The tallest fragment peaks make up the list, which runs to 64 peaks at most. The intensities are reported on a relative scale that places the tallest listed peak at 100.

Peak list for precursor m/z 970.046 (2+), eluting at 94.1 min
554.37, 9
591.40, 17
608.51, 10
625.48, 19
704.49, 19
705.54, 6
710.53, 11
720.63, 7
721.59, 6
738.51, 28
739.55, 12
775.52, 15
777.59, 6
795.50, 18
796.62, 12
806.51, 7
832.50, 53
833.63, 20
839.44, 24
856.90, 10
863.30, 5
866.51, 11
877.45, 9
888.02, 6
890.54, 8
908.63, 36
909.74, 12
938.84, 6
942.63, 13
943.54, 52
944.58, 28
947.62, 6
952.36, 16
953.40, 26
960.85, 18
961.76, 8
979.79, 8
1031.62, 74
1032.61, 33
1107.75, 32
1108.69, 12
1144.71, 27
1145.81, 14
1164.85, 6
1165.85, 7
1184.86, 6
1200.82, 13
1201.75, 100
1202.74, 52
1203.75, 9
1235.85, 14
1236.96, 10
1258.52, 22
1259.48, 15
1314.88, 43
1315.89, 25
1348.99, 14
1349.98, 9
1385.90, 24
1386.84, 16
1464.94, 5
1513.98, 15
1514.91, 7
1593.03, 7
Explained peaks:
1201.75: y12
1031.62: y10
832.50: y8
943.54: y9-NH3
1202.74: y12 M+1
1314.88: y13
908.63: b10
1032.61: y10 M+1
1107.75: b12
738.51: b8
944.58: y9-NH3 M+1
1144.71: y11
1315.89: y13 M+1
1385.90: y14
833.63: y8 M+1
625.48: b7
704.49: y6
795.50: b9
591.40: y5
1386.84: y14 M+1
1513.98: y15
775.52: y7
1145.81: y11 M+1
1348.99: b15
1235.85: b14
942.63: y9-H2O
1108.69: b12 M+1
739.55: b8 M+1
796.62: b9 M+1
909.74: b10 M+1
710.53: a8
1236.96: b14 M+1
608.51: b7-NH3
1349.98: b15 M+1
554.37: b6
979.79: b11
890.54: b10-H2O
1514.91: y15 M+1
720.63: b8-H2O
1593.03: b17
777.59: b9-H2O
1164.85: b13
705.54: y6 M+1
Leading candidate: IGIAAQALGLAQGALDETVK, probability 0.99
PTMs: none; Bond coverage: 12 of 19; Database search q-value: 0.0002; Protein match: Butyryl-CoA dehydrogenase (bcd2, Q18AQ1); Measured neutral mass: 1938.077 Da

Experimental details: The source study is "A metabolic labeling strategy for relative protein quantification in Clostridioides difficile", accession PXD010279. Taxonomy: Clostridioides difficile 630. The proteins were cleaved with trypsin. The fragmentation method was CID, and the measurements were made on LTQ Orbitrap Velos. MS2 resolution: low (0.5 m/z tolerance).